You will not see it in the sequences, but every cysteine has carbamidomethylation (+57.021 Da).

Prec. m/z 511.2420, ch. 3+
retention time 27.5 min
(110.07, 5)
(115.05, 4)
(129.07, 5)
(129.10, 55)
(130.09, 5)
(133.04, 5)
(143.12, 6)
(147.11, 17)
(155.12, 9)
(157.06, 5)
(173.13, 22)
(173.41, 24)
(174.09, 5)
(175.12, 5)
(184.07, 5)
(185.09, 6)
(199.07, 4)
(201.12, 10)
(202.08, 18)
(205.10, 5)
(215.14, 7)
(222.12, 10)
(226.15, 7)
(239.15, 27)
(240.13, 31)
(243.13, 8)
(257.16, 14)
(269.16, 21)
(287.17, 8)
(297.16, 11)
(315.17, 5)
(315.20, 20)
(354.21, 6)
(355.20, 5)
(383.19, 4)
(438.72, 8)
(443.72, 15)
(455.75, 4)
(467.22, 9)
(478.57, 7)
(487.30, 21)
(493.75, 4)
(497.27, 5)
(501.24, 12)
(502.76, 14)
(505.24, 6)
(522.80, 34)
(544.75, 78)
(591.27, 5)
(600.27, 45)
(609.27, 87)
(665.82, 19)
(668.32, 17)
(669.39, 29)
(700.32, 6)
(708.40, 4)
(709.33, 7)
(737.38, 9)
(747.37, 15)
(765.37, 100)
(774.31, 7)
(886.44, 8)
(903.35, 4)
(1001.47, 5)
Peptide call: GGSLESDGCPKEPAK
Probability correct: 0.99
Mods: only the fixed ones
Chemical formula: C62H102N18O25S
Theoretical neutral mass: 1530.6984 Da
Precursor mass error: +3.7 ppm
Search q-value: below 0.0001
Measured neutral mass: 1530.704 Da
Order not shown by the fragments: G8-C9, P10-E12, P13-A14
Identified fragments: {"115.05": "b2", "129.10": "y1-H2O", "130.09": "y1-NH3", "133.04": "imm(C(cam))", "147.11": "y1", "174.09": "a3", "184.07": "b3-H2O", "201.12": "y2-NH3", "202.08": "b3", "215.14": "int LE-CO", "226.15": "int PK", "243.13": "int LE", "287.17": "a4", "297.16": "b4-H2O", "315.17": "b4", "315.20": "y3", "355.20": "int PKE", "443.72": "y8 2+", "501.24": "y9 2+", "505.24": "p-H2O 3+", "544.75": "y10 2+", "600.27": "y11-H2O 2+", "609.27": "y11 2+", "665.82": "y12 2+", "669.39": "y6", "709.33": "y13 2+", "886.44": "y8", "1001.47": "y9"}

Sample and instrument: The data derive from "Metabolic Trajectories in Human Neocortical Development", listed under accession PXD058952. Species sampled: Homo sapiens. The proteins were cleaved with trypsin. Spectra were recorded on Orbitrap Fusion using HCD fragmentation.